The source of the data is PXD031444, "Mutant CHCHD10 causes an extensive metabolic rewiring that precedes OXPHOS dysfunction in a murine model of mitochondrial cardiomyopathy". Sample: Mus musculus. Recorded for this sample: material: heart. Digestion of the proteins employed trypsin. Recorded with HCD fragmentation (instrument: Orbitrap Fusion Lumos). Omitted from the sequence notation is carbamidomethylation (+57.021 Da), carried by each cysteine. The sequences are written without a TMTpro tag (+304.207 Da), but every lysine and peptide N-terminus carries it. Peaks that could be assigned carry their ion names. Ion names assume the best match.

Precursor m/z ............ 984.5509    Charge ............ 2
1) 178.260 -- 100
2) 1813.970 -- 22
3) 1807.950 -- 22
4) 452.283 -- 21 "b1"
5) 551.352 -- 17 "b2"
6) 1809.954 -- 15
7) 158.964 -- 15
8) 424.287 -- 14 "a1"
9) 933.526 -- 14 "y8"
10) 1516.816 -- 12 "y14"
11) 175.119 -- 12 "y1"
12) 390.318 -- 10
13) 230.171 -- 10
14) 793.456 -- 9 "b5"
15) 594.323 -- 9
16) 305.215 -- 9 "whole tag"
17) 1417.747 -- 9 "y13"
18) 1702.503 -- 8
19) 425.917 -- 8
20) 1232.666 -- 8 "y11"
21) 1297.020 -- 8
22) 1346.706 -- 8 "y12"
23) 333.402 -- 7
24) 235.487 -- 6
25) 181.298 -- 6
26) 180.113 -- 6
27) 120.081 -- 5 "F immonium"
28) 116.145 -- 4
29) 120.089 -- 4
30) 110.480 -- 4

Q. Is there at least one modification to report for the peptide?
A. No modification to report.

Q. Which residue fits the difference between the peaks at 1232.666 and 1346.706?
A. Measured gap 114.040 versus residue mass 114.043: a match to asparagine (N).

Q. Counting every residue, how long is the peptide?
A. 15 amino acid residues.

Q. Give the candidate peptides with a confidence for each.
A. FVANGIETSIQMVVR
Probability correct: 0.99